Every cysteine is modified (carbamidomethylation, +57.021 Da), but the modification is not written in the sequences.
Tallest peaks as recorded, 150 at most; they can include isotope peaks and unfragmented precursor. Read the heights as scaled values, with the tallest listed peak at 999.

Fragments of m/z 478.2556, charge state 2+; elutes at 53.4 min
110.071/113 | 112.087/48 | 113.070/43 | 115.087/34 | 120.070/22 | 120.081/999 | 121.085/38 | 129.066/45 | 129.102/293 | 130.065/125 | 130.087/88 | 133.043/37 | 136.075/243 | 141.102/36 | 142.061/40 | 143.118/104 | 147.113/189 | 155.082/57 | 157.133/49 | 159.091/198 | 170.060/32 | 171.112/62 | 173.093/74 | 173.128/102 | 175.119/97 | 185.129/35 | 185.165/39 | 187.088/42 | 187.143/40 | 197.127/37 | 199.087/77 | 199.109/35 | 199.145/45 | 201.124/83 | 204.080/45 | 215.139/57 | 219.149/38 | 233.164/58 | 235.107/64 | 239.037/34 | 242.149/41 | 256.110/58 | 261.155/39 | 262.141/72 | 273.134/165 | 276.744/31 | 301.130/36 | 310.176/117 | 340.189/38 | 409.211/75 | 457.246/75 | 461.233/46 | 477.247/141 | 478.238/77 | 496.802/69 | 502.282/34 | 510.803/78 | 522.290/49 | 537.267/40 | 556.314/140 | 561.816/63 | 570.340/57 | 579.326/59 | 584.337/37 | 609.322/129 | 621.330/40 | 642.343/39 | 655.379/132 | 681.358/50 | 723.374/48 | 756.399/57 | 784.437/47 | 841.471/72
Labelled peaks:
- y(1), 147.113
- y(2), 310.176
- y(3), 457.246
- y(4), 556.314
- y(5), 655.379
- y(6), 841.471
- b(2), 301.130
- y(1)-H2O, 129.102
- y(1)-NH3, 130.087
- a(2), 273.134
- internal-VV, 199.145
- imm. F, 120.081
- imm. Y, 136.075
- imm. W, 159.091
- imm. F iso1, 121.085
Suggested sequence: NWVVFYK
How sure: 0.99
Modified residues: none | Elemental formula: C49H66N10O10 | Error: +0.3 ppm | Matched intensity: 46% | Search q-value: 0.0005 | Protein: von Willebrand factor A domain-containing protein 8 (Vwa8, Q8CC88) | Measured neutral mass: 954.497 Da

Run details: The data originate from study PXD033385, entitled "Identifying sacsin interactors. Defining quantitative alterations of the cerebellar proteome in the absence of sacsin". Species in the dataset: Homo sapiens and Mus musculus. The sample: strain: C57BL/6; material: cerebellum; genotype: Sacs knockout; extract: whole tissue lysate (8 M urea); method: Orbitrap Exploris 480. Digestion protease: trypsin. The data were collected using HCD fragmentation.